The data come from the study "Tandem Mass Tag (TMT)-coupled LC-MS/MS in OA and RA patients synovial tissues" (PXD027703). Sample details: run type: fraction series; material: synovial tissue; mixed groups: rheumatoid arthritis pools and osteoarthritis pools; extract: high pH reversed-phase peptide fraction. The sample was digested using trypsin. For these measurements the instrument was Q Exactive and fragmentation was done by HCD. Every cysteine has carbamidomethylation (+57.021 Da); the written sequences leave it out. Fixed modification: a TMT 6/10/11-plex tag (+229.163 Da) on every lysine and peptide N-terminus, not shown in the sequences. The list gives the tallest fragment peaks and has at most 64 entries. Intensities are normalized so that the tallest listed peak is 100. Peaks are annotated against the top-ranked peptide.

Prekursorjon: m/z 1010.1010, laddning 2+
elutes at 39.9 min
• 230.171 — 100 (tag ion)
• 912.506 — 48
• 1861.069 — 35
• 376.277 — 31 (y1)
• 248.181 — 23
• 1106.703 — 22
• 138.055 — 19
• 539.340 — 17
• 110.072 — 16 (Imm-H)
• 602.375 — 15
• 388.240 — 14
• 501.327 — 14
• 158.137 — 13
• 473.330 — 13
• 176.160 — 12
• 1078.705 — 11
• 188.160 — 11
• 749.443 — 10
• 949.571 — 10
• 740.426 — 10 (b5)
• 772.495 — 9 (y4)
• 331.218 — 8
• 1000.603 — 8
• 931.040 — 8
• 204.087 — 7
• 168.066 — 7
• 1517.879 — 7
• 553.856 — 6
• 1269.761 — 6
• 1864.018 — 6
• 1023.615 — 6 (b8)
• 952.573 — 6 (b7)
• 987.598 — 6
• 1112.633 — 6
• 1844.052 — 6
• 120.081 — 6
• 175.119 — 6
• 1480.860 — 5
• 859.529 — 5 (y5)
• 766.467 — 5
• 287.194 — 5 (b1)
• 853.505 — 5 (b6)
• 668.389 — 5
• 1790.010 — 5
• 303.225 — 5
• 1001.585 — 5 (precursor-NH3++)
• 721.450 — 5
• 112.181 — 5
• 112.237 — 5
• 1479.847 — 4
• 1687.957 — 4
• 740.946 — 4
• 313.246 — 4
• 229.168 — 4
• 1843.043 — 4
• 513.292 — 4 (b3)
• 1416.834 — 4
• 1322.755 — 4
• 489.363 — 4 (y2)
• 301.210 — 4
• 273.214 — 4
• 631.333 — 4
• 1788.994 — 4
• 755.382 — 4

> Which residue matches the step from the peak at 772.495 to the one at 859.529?
Gap of 87.034 observed, consistent with residue mass 87.032 for serine (S).

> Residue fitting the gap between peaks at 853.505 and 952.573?
The observed gap, 99.068, agrees with the residue mass of valine (V), 99.068.

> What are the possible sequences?
GPEVQLVAHSPWLK (confidence 0.90)
Looks chimeric with: TGITFKPFEYK/2 at m/z 1009.60, with b2 388.240, b3 501.327, y2 539.340, b4 602.375, y3 668.389, b5 749.443, y5 912.506, b6 1106.703, y6 1269.761, y7 1416.834, y8 1517.879